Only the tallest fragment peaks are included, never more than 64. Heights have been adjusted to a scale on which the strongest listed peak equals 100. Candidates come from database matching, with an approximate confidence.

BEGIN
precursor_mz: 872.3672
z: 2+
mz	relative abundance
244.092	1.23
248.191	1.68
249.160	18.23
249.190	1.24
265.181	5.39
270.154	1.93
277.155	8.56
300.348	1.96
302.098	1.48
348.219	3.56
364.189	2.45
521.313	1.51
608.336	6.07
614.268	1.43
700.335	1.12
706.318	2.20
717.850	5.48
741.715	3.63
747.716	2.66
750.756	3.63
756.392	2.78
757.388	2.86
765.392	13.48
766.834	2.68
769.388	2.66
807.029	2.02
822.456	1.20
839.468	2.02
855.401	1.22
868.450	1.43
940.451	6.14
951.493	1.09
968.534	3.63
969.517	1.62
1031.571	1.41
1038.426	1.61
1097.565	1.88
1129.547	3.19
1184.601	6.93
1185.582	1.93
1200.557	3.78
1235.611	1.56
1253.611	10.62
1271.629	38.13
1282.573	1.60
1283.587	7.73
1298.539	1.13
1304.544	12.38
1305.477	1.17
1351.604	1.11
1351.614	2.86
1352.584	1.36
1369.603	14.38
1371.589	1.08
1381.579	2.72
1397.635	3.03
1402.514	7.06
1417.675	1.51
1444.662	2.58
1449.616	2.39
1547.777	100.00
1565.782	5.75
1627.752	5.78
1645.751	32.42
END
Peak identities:
mz,ion
249.160,a2
1369.603,y11-H3PO4
277.155,b2
940.451,b8-H3PO4
608.336,y5-H3PO4
265.181,y2
1200.557,b10-H3PO4
348.219,y3-H3PO4
1381.579,b11-H3PO4
766.834,y12-H3PO4++
364.189,b3
706.318,y5
1038.426,b8
1282.573,y10-H3PO4
868.450,y6
1298.539,b10
Putative IDs:
1. LYSS(+79.97)EESR(+6.02)PYT(+79.97)NK(+4.03) | toss-up, 55%
2. LYSSEES(+79.97)R(+6.02)PYT(+79.97)NK(+4.03) | toss-up, 40%
The fragments leave the site open.
Protein's organism: Homo sapiens | Precursor neutral mass: 1742.720 Da

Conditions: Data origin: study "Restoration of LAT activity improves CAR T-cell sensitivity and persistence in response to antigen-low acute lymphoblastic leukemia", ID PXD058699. The sample analysed here came from Homo sapiens. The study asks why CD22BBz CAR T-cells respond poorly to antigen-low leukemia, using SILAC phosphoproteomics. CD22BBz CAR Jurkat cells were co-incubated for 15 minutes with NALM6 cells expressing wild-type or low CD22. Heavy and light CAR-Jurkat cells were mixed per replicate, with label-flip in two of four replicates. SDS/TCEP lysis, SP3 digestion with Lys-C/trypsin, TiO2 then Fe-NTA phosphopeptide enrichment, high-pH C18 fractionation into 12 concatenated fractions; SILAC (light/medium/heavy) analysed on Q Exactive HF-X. The protease here was trypsin. Acquired on Q Exactive HF-X. Note that fragments of known charge are reported as if singly charged.